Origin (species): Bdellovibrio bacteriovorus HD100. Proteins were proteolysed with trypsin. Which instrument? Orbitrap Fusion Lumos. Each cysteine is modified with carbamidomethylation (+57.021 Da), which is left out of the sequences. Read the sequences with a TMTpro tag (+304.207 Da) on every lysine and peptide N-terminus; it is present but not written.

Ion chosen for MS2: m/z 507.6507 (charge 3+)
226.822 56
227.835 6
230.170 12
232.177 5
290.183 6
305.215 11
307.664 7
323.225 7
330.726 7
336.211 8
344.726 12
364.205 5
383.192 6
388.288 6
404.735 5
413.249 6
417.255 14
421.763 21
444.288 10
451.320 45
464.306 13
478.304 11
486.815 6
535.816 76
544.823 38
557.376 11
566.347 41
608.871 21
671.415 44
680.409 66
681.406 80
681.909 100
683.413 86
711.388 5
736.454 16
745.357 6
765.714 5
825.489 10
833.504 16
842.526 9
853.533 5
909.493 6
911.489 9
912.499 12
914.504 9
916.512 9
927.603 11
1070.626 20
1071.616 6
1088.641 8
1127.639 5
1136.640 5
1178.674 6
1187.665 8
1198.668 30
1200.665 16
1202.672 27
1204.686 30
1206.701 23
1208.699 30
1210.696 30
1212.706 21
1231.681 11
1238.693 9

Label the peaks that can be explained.
ion	m/z
tag ion	305.215
b3-17^2	336.211
b3^2	344.726
internal-PGID	383.192
b5-17^2	413.249
y5^2	417.255
b5^2	421.763
y1	451.320
b6^2	478.304
b7^2	535.816
b2-17	557.376
y2	566.347
b3-17	671.415
y4	736.454
b5-17	825.489
y5	833.504
b5	842.526
b7	1070.626

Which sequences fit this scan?
RINPGIDK
P(correct): 98%